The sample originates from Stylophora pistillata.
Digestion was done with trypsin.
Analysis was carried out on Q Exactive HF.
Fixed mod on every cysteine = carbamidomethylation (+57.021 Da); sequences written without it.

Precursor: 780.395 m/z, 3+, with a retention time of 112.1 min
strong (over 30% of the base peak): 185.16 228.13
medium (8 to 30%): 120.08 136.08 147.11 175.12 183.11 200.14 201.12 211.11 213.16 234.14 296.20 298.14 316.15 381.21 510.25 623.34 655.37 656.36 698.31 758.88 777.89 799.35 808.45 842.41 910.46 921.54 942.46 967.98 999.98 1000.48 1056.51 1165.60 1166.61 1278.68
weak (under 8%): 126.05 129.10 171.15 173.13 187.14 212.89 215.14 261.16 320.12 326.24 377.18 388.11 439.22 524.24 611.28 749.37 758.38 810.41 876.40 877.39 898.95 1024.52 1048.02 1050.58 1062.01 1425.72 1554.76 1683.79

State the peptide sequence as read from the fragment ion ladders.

With a charge of 3+, the precursor at m/z 780.395 amounts to 2338.163 Da as a neutral molecule.

Here is the y series, read from the C-terminus and starting from water plus a proton (19.018):
y1 147.11: +128.09 = K
y2 234.14: +87.03 = S
y3 381.21: +147.07 = F
y4 510.25: +129.04 = E
y5 623.34: +113.09 = L/I
y7 808.45: +185.11 = tentatively G + K, order unknown
y8 921.54: +113.09 = L/I
y9 1050.58: +129.04 = E
y10 1165.60: +115.02 = D
y11 1278.68: +113.08 = L/I
y12 1425.72: +147.04 = M(+15.99)
y13 1554.76: +129.04 = E
y14 1683.79: +129.03 = E
The whole peptide (MH+) lies 655.38 above the last y ion, matching a gap of unknown composition

Reading from the N-terminal end, the b series starts at a proton (1.007):
b2 228.13: +227.12 = tentatively A + R, or L/I + N, or Q + V, order unknown
b ion 656.36: +428.23 = a gap of unknown composition

So far the sequence reads <gap 227.12><gap 428.23>EEM(+15.99)LDEL<gap 185.11>LEFSK, with masses in place of the unread parts. Leu and Ile weigh the same, so both are written L.

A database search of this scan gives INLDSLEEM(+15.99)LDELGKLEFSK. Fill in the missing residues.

227.12 Da is IN, whose residues add up to 227.127.
428.23 Da is LDSL, whose residues add up to 428.227.
185.11 Da is GK, whose residues add up to 185.116.
Peptide mass: 2338.161 Da (calculated).

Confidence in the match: secure
Identified fragments: 120.08 (imm F), 129.10 (y1-H2O), 147.11 (y1), 173.13 (int. SL-CO), 183.11 (int. SL-H2O), 200.14 (a2), 201.12 (int. SL), 211.11 (b2-NH3), 228.13 (b2), 234.14 (y2), 298.14 (int. LDS-H2O), 316.15 (int. LDS), 381.21 (y3), 439.22 (b4-NH3), 510.25 (y4), 623.34 (y5), 656.36 (b6), 777.89 (y13(2+)), 808.45 (y7), 810.41 (y14-CH4SO(2+)), 842.41 (y14(2+)), 898.95 (y15(2+)), 910.46 (y16-CH4SO(2+)), 921.54 (y8), 942.46 (y16(2+)), 967.98 (y17-CH4SO(2+)), 999.98 (y17(2+)), 1000.48 (y17(2+) M+1), 1024.52 (y18-CH4SO(2+)), 1048.02 (y18-NH3(2+)), 1050.58 (y9), 1056.51 (y18(2+)), 1165.60 (y10), 1166.61 (y10 M+1), 1278.68 (y11), 1425.72 (y12), 1554.76 (y13), 1683.79 (y14)